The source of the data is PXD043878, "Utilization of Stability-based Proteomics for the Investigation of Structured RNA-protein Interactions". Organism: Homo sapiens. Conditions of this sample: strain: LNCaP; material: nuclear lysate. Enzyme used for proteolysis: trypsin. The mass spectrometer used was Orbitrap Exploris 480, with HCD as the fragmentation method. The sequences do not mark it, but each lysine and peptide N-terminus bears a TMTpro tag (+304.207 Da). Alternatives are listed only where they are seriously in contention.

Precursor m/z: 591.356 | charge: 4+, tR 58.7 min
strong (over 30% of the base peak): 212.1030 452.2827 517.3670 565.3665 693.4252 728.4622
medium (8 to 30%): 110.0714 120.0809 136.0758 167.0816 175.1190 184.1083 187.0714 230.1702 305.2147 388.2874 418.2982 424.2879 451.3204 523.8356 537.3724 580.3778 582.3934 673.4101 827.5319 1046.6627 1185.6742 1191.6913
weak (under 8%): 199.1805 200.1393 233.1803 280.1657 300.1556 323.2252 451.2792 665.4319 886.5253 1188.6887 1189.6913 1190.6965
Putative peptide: FIQPNIGELPTALKGR (prob. 90%)
Monoisotopic mass: 2361.4029 Da
Explained intensity: 63%
Bonds covered: 7 of 15
Protein match: Cytoskeleton-associated protein 5 (CKAP5, Q14008)
Location: 893-908
Measured neutral mass: 2361.395 Da
Order taken from the database: P4-I6, G7-E8, P10-G15
Fragment assignments:
ion	m/z
b1	452.2827
b2	565.3665
internal PN	212.1030
b3	693.4252
F immonium	120.0809
y10(2+)	673.4101
y7	1046.6627
y7(2+)	523.8356
a1	424.2879
tag ion	305.2147
y1	175.1190
internal PN-CO	184.1083
y8(2+)	580.3778
a2	537.3724
internal GE	187.0714
a3	665.4319
internal IGE	300.1556